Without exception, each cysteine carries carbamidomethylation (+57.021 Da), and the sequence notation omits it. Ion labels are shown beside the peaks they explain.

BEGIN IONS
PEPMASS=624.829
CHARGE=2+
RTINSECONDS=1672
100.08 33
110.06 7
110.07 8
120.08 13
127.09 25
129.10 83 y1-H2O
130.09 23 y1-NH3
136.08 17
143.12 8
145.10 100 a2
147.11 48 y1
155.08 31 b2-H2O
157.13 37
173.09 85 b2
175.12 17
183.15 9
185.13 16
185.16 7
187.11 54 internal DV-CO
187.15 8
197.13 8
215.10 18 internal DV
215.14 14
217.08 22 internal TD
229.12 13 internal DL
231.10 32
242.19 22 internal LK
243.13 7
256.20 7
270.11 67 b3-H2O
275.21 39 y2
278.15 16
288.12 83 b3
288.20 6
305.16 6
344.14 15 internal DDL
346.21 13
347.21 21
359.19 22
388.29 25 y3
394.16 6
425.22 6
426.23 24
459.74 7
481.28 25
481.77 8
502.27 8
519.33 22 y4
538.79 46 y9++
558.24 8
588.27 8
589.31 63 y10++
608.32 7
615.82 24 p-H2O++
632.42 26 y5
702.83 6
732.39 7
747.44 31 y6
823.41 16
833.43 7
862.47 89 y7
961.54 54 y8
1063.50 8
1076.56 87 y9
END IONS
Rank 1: ATDVDDLMLKK, probability 99%
Chemical formula: C53H93N13O19S; Monoisotopic mass: 1247.6431 Da; Intensity explained: 70%; Bonds covered: 10 of 10; Protein: Sarcosine dehydrogenase (PSYICH_LOCUS4877, A0A9P0GBV2); Neutral mass: 1247.643 Da; Stretches of unproven order: none

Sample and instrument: The sample was prepared from Psylliodes chrysocephalus. Sample details: material: whole body, adult females (pool of 4). Proteolysis: trypsin. MS2 spectra: HCD, acquired on Q Exactive.